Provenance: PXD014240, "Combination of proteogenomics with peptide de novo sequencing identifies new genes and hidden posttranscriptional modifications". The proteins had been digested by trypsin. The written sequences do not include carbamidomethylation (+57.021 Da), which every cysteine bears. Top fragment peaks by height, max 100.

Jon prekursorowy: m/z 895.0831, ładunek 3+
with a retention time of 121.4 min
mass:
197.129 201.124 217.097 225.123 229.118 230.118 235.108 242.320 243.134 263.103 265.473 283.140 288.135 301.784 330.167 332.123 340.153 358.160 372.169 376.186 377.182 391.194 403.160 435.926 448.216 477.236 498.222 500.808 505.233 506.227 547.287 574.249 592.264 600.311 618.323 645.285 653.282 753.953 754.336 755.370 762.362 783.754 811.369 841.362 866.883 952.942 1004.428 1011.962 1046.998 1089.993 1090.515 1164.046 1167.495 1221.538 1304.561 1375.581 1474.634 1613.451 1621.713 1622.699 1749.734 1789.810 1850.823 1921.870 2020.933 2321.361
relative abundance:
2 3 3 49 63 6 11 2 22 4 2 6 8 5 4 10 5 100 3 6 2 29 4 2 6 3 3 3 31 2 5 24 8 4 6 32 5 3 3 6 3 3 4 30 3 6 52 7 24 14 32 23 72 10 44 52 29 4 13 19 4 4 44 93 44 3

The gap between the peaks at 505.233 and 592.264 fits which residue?
The gap comes to 87.031. The residue that fits is serine (S), residue mass 87.032.

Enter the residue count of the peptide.
23 residues long.

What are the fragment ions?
[(201.124, "internal LD-CO"), (217.097, "internal FS-H2O"), (225.123, "b2-H2O"), (229.118, "internal LD"), (235.108, "internal FS"), (243.134, "b2"), (263.103, "internal DF"), (330.167, "a3"), (340.153, "b3-H2O"), (358.160, "b3"), (376.186, "internal LDF"), (377.182, "internal TQF"), (391.194, "y3"), (448.216, "internal ATQF"), (477.236, "a4"), (505.233, "b4"), (506.227, "y4"), (574.249, "b5-H2O"), (592.264, "b5"), (645.285, "b6-H2O"), (653.282, "y5"), (754.336, "y6"), (762.362, "b7"), (811.369, "y13^2+"), (841.362, "y7"), (866.883, "y14-NH3^2+"), (952.942, "y16-NH3^2+"), (1004.428, "y8"), (1089.993, "y19^2+"), (1167.495, "y9"), (1304.561, "y10"), (1375.581, "y11"), (1474.634, "y12"), (1621.713, "y13"), (1850.823, "y15"), (1921.870, "y16"), (2020.933, "y17")]

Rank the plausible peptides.
1. [+42.0106]-SLDFSAVATQFVAHYYSTFDTDR (99%)

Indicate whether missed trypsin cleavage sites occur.
There are none.

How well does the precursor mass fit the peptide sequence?
Calc. m/z 895.0819, error +1.4 ppm.

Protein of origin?
Nuclear transport factor 2 (SMACR_03394, A0A8S8ZU32), residues 2 to 24.